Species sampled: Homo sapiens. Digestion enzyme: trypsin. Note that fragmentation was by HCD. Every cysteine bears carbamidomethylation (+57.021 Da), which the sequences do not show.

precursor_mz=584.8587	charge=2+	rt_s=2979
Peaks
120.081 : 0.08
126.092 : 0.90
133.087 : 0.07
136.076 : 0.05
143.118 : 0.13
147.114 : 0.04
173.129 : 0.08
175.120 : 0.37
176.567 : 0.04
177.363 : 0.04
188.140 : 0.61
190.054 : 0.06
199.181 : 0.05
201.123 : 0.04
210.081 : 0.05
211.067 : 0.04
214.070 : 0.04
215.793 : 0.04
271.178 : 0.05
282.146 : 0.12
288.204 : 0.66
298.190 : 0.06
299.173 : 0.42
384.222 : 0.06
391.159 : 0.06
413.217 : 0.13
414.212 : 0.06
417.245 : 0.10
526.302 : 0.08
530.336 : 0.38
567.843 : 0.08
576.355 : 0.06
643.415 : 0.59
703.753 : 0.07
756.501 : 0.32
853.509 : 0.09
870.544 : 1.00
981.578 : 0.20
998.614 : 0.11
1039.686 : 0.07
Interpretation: (ac)-KQNLLLELR - 0.98
Mods: acetylation on the N-terminus | Chemical formula: C52H93N15O15 | Explained intensity: 63% | Bond coverage: 8 of 8 | From protein: BBSome complex member BBS2 (BBS2, Q9BXC9) | Protein positions: 345-353 | Taxon: Homo sapiens | Order taken from the database: none
Peak identities: 143.118 -> a(1) | 175.120 -> y(1) | 271.178 -> a(2) | 282.146 -> b(2)-NH3 | 288.204 -> y(2) | 299.173 -> b(2) | 413.217 -> b(3) | 417.245 -> y(3) | 526.302 -> b(4) | 530.336 -> y(4) | 643.415 -> y(5) | 756.501 -> y(6) | 853.509 -> y(7)-NH3 | 870.544 -> y(7) | 981.578 -> y(8)-NH3 | 998.614 -> y(8)